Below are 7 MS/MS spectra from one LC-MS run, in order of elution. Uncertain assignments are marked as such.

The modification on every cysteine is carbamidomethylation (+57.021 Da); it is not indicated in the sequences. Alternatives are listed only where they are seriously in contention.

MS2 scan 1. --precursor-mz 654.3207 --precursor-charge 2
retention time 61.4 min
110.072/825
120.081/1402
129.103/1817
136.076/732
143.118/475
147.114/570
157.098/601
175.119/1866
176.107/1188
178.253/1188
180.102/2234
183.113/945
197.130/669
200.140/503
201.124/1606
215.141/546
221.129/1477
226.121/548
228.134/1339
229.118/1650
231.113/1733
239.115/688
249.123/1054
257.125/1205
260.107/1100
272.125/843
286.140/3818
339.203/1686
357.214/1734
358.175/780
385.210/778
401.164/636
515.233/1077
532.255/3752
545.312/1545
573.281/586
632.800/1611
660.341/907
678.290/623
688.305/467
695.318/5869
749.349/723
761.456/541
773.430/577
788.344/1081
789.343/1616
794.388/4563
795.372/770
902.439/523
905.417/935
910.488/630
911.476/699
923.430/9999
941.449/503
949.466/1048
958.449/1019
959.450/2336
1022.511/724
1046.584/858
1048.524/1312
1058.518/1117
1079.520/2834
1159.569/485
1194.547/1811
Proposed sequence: MQVTVTWEGEK (90%)
Explained peaks:
110.072/825 = ?
120.081/1402 = ?
129.103/1817 = y1-H2O+
136.076/732 = ?
143.118/475 = ?
147.114/570 = y1+
157.098/601 = ?
175.119/1866 = ?
176.107/1188 = ?
178.253/1188 = ?
180.102/2234 = ?
183.113/945 = ?
197.130/669 = ?
200.140/503 = ?
201.124/1606 = ?
215.141/546 = ?
221.129/1477 = ?
226.121/548 = ?
228.134/1339 = ?
229.118/1650 = ?
231.113/1733 = ?
239.115/688 = ?
249.123/1054 = ?
257.125/1205 = ?
260.107/1100 = b2+
272.125/843 = ?
286.140/3818 = ?
339.203/1686 = ?
357.214/1734 = ?
358.175/780 = ?
385.210/778 = ?
401.164/636 = ?
515.233/1077 = ?
532.255/3752 = ?
545.312/1545 = ?
573.281/586 = ?
632.800/1611 = ?
660.341/907 = b6+
678.290/623 = ?
688.305/467 = ?
695.318/5869 = ?
749.349/723 = y6+
761.456/541 = ?
773.430/577 = ?
788.344/1081 = ?
789.343/1616 = ?
794.388/4563 = ?
795.372/770 = ?
902.439/523 = ?
905.417/935 = ?
910.488/630 = ?
911.476/699 = ?
923.430/9999 = ?
941.449/503 = ?
949.466/1048 = y8+
958.449/1019 = ?
959.450/2336 = ?
1022.511/724 = ?
1046.584/858 = ?
1048.524/1312 = ?
1058.518/1117 = ?
1079.520/2834 = ?
1159.569/485 = y10-NH3+
1194.547/1811 = ?

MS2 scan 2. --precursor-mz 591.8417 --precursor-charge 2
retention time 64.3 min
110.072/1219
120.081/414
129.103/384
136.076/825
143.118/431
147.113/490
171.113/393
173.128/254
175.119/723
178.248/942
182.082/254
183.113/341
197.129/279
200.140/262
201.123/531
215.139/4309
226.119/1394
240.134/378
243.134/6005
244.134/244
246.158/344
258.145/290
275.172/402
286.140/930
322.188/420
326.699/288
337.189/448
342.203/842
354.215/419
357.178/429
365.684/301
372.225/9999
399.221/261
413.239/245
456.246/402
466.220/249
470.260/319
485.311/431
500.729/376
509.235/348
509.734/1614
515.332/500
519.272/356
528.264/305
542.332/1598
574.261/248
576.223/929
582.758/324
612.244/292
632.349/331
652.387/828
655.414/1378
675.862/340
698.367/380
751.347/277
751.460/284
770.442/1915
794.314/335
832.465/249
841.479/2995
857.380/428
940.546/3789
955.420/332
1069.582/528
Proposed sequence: LEVADIGIPQK (99%)
Explained peaks:
110.072/1219 = ?
120.081/414 = ?
129.103/384 = y1-H2O+
136.076/825 = ?
143.118/431 = VA-CO internal
147.113/490 = y1+
171.113/393 = VA internal
173.128/254 = ?
175.119/723 = ?
178.248/942 = ?
182.082/254 = ?
183.113/341 = ?
197.129/279 = ?
200.140/262 = ?
201.123/531 = ?
215.139/4309 = a2+
226.119/1394 = PQ internal
240.134/378 = ?
243.134/6005 = b2+
244.134/244 = ?
246.158/344 = ?
258.145/290 = y2-NH3+
275.172/402 = y2+
286.140/930 = VAD internal
322.188/420 = ?
326.699/288 = ?
337.189/448 = ?
342.203/842 = b3+
354.215/419 = y3-H2O+
357.178/429 = ADIG internal
365.684/301 = ?
372.225/9999 = y3+
399.221/261 = VADI internal
413.239/245 = b4+
456.246/402 = ?
466.220/249 = ?
470.260/319 = ?
485.311/431 = y4+
500.729/376 = ?
509.235/348 = ?
509.734/1614 = ?
515.332/500 = ?
519.272/356 = ?
528.264/305 = b5+
542.332/1598 = y5+
574.261/248 = ?
576.223/929 = ?
582.758/324 = ?
612.244/292 = ?
632.349/331 = ?
652.387/828 = ?
655.414/1378 = y6+
675.862/340 = ?
698.367/380 = b7+
751.347/277 = ?
751.460/284 = ?
770.442/1915 = y7+
794.314/335 = ?
832.465/249 = ?
841.479/2995 = y8+
857.380/428 = ?
940.546/3789 = y9+
955.420/332 = ?
1069.582/528 = y10+

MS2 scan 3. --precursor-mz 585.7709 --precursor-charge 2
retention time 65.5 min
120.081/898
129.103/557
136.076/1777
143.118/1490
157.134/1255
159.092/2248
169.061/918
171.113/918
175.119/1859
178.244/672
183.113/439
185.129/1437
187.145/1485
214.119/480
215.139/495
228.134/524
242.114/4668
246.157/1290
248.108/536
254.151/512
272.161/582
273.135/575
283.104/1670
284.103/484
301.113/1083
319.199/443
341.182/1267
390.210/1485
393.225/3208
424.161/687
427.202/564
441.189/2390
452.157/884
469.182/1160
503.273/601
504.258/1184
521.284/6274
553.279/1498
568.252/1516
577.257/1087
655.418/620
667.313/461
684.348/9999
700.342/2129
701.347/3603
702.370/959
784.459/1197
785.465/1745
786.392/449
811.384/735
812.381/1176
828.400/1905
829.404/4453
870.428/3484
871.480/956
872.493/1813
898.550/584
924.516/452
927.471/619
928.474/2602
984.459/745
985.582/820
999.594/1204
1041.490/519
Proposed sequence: EGNWYQFAR (99%)
Explained peaks:
120.081/898 = Imm-F
129.103/557 = ?
136.076/1777 = Imm-Y
143.118/1490 = ?
157.134/1255 = ?
159.092/2248 = Imm-W
169.061/918 = b2-H2O+
171.113/918 = ?
175.119/1859 = y1+
178.244/672 = ?
183.113/439 = ?
185.129/1437 = ?
187.145/1485 = ?
214.119/480 = ?
215.139/495 = ?
228.134/524 = ?
242.114/4668 = ?
246.157/1290 = y2+
248.108/536 = ?
254.151/512 = ?
272.161/582 = ?
273.135/575 = ?
283.104/1670 = b3-H2O+
284.103/484 = ?
301.113/1083 = b3+
319.199/443 = ?
341.182/1267 = ?
390.210/1485 = ?
393.225/3208 = y3+
424.161/687 = ?
427.202/564 = y6-NH3++
441.189/2390 = ?
452.157/884 = ?
469.182/1160 = b4-H2O+
503.273/601 = y4-H2O+
504.258/1184 = y4-NH3+
521.284/6274 = y4+
553.279/1498 = ?
568.252/1516 = ?
577.257/1087 = p-NH3++
655.418/620 = ?
667.313/461 = ?
684.348/9999 = y5+
700.342/2129 = ?
701.347/3603 = ?
702.370/959 = ?
784.459/1197 = ?
785.465/1745 = ?
786.392/449 = ?
811.384/735 = ?
812.381/1176 = ?
828.400/1905 = ?
829.404/4453 = ?
870.428/3484 = y6+
871.480/956 = ?
872.493/1813 = ?
898.550/584 = ?
924.516/452 = ?
927.471/619 = ?
928.474/2602 = ?
984.459/745 = ?
985.582/820 = ?
999.594/1204 = ?
1041.490/519 = y8+

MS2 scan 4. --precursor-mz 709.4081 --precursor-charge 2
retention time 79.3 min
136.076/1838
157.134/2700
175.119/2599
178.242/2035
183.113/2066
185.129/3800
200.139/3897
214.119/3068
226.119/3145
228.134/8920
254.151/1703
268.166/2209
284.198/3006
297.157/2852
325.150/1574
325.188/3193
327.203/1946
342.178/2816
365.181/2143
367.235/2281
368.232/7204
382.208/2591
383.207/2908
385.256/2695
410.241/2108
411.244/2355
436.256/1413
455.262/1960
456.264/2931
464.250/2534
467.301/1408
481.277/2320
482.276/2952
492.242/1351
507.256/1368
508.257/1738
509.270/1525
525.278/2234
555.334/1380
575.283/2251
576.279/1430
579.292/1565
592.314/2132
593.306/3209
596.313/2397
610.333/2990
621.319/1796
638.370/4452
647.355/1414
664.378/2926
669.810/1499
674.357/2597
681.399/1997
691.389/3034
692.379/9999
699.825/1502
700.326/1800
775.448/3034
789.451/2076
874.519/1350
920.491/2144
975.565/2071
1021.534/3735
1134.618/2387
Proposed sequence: ALVLTMTNLTNVK (90%)
Explained peaks:
136.076/1838 = ?
157.134/2700 = a2+
175.119/2599 = ?
178.242/2035 = ?
183.113/2066 = ?
185.129/3800 = b2+
200.139/3897 = ?
214.119/3068 = ?
226.119/3145 = ?
228.134/8920 = ?
254.151/1703 = ?
268.166/2209 = ?
284.198/3006 = b3+
297.157/2852 = ?
325.150/1574 = ?
325.188/3193 = ?
327.203/1946 = ?
342.178/2816 = ?
365.181/2143 = ?
367.235/2281 = ?
368.232/7204 = ?
382.208/2591 = ?
383.207/2908 = ?
385.256/2695 = ?
410.241/2108 = ?
411.244/2355 = ?
436.256/1413 = ?
455.262/1960 = ?
456.264/2931 = ?
464.250/2534 = ?
467.301/1408 = ?
481.277/2320 = ?
482.276/2952 = ?
492.242/1351 = ?
507.256/1368 = ?
508.257/1738 = ?
509.270/1525 = ?
525.278/2234 = ?
555.334/1380 = ?
575.283/2251 = ?
576.279/1430 = ?
579.292/1565 = ?
592.314/2132 = ?
593.306/3209 = ?
596.313/2397 = ?
610.333/2990 = ?
621.319/1796 = ?
638.370/4452 = ?
647.355/1414 = ?
664.378/2926 = ?
669.810/1499 = ?
674.357/2597 = ?
681.399/1997 = ?
691.389/3034 = ?
692.379/9999 = ?
699.825/1502 = ?
700.326/1800 = ?
775.448/3034 = ?
789.451/2076 = y7+
874.519/1350 = ?
920.491/2144 = y8+
975.565/2071 = ?
1021.534/3735 = y9+
1134.618/2387 = y10+

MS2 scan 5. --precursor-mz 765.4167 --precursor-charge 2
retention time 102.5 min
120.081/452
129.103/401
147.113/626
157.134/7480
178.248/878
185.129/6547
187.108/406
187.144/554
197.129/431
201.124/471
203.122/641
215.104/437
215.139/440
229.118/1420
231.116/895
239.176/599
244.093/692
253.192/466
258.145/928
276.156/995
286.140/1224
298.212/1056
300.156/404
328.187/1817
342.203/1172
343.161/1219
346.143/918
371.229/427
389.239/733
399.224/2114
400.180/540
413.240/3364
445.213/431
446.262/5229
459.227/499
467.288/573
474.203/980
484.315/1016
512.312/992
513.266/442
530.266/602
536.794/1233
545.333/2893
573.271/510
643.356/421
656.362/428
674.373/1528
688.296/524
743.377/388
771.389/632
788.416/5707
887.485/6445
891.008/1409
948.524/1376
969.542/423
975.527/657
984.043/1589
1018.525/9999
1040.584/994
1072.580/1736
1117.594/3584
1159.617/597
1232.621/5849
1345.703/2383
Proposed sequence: ALLDVMVNEVGLEK (99%)
Explained peaks:
120.081/452 = ?
129.103/401 = y1-H2O+
147.113/626 = y1+
157.134/7480 = a2+
178.248/878 = ?
185.129/6547 = b2+
187.108/406 = DV-CO internal
187.144/554 = ?
197.129/431 = ?
201.124/471 = LD-CO internal
203.122/641 = VM-CO internal
215.104/437 = DV internal
215.139/440 = ?
229.118/1420 = LD internal
231.116/895 = VM internal
239.176/599 = ?
244.093/692 = NE internal
253.192/466 = ?
258.145/928 = y2-H2O+
276.156/995 = y2+
286.140/1224 = EVG internal
298.212/1056 = b3+
300.156/404 = GLE internal
328.187/1817 = LDV internal
342.203/1172 = LLD internal
343.161/1219 = VNE internal
346.143/918 = DVM internal
371.229/427 = y3-H2O+
389.239/733 = y3+
399.224/2114 = EVGL internal
400.180/540 = NEVG internal
413.240/3364 = b4+
445.213/431 = DVMV internal
446.262/5229 = y4+
459.227/499 = LDVM internal
467.288/573 = ?
474.203/980 = MVNE internal
484.315/1016 = a5+
512.312/992 = b5+
513.266/442 = ?
530.266/602 = ?
536.794/1233 = ?
545.333/2893 = y5+
573.271/510 = ?
643.356/421 = b6+
656.362/428 = y6-H2O+
674.373/1528 = y6+
688.296/524 = ?
743.377/388 = ?
771.389/632 = y7-NH3+
788.416/5707 = y7+
887.485/6445 = y8+
891.008/1409 = ?
948.524/1376 = ?
969.542/423 = ?
975.527/657 = ?
984.043/1589 = ?
1018.525/9999 = y9+
1040.584/994 = ?
1072.580/1736 = ?
1117.594/3584 = y10+
1159.617/597 = ?
1232.621/5849 = y11+
1345.703/2383 = y12+

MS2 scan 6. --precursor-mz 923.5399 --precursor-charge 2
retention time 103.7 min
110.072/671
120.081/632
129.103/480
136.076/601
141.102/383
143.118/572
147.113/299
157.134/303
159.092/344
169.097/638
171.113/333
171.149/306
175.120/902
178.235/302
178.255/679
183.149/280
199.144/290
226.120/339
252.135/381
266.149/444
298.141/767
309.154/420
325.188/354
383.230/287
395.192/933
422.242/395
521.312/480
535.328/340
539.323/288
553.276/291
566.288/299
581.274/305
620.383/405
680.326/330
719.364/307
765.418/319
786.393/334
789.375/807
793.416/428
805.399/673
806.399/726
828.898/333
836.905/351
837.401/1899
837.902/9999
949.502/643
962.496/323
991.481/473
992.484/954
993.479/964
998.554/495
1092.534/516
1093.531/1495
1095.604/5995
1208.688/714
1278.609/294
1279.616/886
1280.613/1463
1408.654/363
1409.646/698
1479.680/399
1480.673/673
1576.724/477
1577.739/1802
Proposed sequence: VVGPATLIPPEIENLGVK (90%)
Explained peaks:
110.072/671 = ?
120.081/632 = ?
129.103/480 = y1-H2O+
136.076/601 = ?
141.102/383 = ?
143.118/572 = ?
147.113/299 = y1+
157.134/303 = ?
159.092/344 = ?
169.097/638 = ?
171.113/333 = ?
171.149/306 = a2+
175.120/902 = ?
178.235/302 = ?
178.255/679 = ?
183.149/280 = ?
199.144/290 = b2+
226.120/339 = ?
252.135/381 = ?
266.149/444 = ?
298.141/767 = ?
309.154/420 = ?
325.188/354 = ?
383.230/287 = ?
395.192/933 = ?
422.242/395 = ?
521.312/480 = ?
535.328/340 = ?
539.323/288 = ?
553.276/291 = ?
566.288/299 = ?
581.274/305 = ?
620.383/405 = b7-H2O+
680.326/330 = ?
719.364/307 = ?
765.418/319 = ?
786.393/334 = ?
789.375/807 = ?
793.416/428 = ?
805.399/673 = ?
806.399/726 = ?
828.898/333 = ?
836.905/351 = ?
837.401/1899 = ?
837.902/9999 = ?
949.502/643 = ?
962.496/323 = ?
991.481/473 = ?
992.484/954 = ?
993.479/964 = ?
998.554/495 = y9+
1092.534/516 = ?
1093.531/1495 = ?
1095.604/5995 = y10+
1208.688/714 = y11+
1278.609/294 = ?
1279.616/886 = ?
1280.613/1463 = ?
1408.654/363 = ?
1409.646/698 = ?
1479.680/399 = ?
1480.673/673 = ?
1576.724/477 = ?
1577.739/1802 = ?

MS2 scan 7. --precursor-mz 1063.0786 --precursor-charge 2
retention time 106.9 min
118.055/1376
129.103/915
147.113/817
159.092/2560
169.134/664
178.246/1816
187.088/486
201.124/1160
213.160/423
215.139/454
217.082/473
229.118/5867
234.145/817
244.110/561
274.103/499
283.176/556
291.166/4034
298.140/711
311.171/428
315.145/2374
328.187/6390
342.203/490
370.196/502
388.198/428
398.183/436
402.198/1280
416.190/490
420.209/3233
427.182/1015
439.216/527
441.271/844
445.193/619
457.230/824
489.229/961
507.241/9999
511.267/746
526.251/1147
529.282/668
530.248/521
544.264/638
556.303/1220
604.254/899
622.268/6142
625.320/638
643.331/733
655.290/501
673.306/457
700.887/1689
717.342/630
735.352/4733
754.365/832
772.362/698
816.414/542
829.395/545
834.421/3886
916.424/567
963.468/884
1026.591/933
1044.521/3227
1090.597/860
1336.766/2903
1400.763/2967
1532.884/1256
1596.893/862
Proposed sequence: AGWITPVPGGVGPMTIAM(ox)LLK (55%); alternatively AGWITPVPGGVGPM(ox)TIAMLLK (30%)
The doubt is over which residue is modified.
Explained peaks, assuming the first:
118.055/1376 = ?
129.103/915 = y1-H2O+
147.113/817 = y1+
159.092/2560 = Imm-W
169.134/664 = ?
178.246/1816 = ?
187.088/486 = ?
201.124/1160 = ?
213.160/423 = ?
215.139/454 = ?
217.082/473 = ?
229.118/5867 = ?
234.145/817 = ?
244.110/561 = ?
274.103/499 = ?
283.176/556 = ?
291.166/4034 = ?
298.140/711 = ?
311.171/428 = ?
315.145/2374 = b3+
328.187/6390 = ?
342.203/490 = ?
370.196/502 = ?
388.198/428 = ?
398.183/436 = ?
402.198/1280 = ?
416.190/490 = ?
420.209/3233 = ?
427.182/1015 = ?
439.216/527 = ?
441.271/844 = ?
445.193/619 = ?
457.230/824 = ?
489.229/961 = ?
507.241/9999 = ?
511.267/746 = b5-H2O+
526.251/1147 = ?
529.282/668 = b5+
530.248/521 = ?
544.264/638 = ?
556.303/1220 = ?
604.254/899 = ?
622.268/6142 = ?
625.320/638 = ?
643.331/733 = ?
655.290/501 = ?
673.306/457 = ?
700.887/1689 = y14++
717.342/630 = ?
735.352/4733 = ?
754.365/832 = ?
772.362/698 = ?
816.414/542 = ?
829.395/545 = ?
834.421/3886 = ?
916.424/567 = ?
963.468/884 = ?
1026.591/933 = ?
1044.521/3227 = ?
1090.597/860 = y10+
1336.766/2903 = y14-CH4SO+
1400.763/2967 = y14+
1532.884/1256 = y16-CH4SO+
1596.893/862 = y16+

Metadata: The sample under study is from Moorella thermoacetica ATCC 39073. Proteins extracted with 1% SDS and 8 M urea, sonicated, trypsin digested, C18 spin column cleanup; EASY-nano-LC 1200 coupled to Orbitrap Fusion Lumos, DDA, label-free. Protease: trypsin. The peptide ions were fragmented by HCD; the mass spectrometer was Orbitrap Fusion Lumos.